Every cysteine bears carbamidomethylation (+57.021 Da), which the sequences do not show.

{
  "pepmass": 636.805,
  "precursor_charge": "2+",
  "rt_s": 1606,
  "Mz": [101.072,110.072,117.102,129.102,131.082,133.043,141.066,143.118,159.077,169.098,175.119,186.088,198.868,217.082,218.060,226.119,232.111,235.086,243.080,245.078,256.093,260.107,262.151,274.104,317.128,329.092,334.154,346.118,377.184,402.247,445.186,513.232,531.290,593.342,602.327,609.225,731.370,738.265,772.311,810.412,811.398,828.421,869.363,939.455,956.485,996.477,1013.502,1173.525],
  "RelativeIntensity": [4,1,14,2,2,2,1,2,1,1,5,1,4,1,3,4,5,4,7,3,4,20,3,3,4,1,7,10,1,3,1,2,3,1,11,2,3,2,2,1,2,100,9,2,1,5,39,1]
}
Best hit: VCGQPEAENLR, 99%
Intensity explained: 74%
Residues the ladder does not order: N9-L10
Fragment annotation: 828.421 y(7); 1013.502 y(9); 260.107 b(2); 602.327 y(5); 346.118 internal-CGQ; 232.111 a(2); 996.477 y(9)-NH3; 175.119 y(1); 226.119 internal-QP; 317.128 b(3); 101.072 immonium Q; 731.370 y(6); 402.247 y(3); 531.290 y(4); 218.060 internal-CG; 133.043 immonium C(cam); 811.398 y(7)-NH3; 939.455 y(8)-NH3; 956.485 y(8); 810.412 y(7)-H2O; 445.186 b(4); 1173.525 y(10); 186.088 internal-GQ
Probable second peptide in the scan: ASDEPSGDHDEL, charge 2, m/z 636.26; its peaks: 159.077 b(2); 274.104 b(3); 513.232 y(4); 772.311 y(7); 869.363 y(8)

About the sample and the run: Sample species: Schistosoma mansoni. Recorded for this sample: material: esophageal fragment; time: adult, 45 days after mouse infection. Cleavage enzyme: trypsin.